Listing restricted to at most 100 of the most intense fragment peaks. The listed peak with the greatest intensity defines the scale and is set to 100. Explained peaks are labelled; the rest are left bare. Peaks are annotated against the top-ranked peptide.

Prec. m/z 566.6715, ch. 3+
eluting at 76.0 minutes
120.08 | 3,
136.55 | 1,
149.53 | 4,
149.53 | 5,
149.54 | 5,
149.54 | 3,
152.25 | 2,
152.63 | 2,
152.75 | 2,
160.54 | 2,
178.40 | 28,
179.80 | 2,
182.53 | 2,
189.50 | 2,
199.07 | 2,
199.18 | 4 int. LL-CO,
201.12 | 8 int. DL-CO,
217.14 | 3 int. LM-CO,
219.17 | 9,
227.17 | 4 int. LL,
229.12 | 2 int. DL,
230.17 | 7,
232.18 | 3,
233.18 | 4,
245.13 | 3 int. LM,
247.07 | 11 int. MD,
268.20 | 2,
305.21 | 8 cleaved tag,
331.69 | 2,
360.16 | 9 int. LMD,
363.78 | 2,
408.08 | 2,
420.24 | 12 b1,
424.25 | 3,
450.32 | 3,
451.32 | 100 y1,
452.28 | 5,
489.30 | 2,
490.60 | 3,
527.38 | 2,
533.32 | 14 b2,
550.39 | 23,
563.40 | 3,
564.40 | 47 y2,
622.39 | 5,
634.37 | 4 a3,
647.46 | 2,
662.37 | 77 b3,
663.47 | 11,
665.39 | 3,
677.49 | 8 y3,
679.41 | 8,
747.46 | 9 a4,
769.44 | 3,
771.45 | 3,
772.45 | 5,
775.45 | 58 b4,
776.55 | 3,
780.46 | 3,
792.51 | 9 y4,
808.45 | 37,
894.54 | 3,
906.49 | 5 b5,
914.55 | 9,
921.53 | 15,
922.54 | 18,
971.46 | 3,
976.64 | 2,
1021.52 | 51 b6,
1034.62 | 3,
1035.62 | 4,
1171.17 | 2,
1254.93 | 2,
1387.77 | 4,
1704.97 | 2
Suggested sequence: [TMTpro]-DIELMDLLK[TMTpro] (very high, 99%)
Molecular formula: C64[13C]14H134N12[15N]4O22S
Theoretical neutral mass: 1696.9930 Da
Error: -0.2 ppm
Cleavages seen: 8 of 8
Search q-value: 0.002
Organism: Saccharomyces cerevisiae
Precursor neutral mass: 1696.993 Da

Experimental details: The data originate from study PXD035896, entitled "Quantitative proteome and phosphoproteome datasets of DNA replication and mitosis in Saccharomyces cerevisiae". Species sampled: Saccharomyces cerevisiae. The sample: strain: W303; material: cells; genotype: wild type; medium: YEPD (yeast extract, peptone, glucose); method: TMT isobaric labelling. Protein cleavage by trypsin. Ion dissociation was performed by HCD.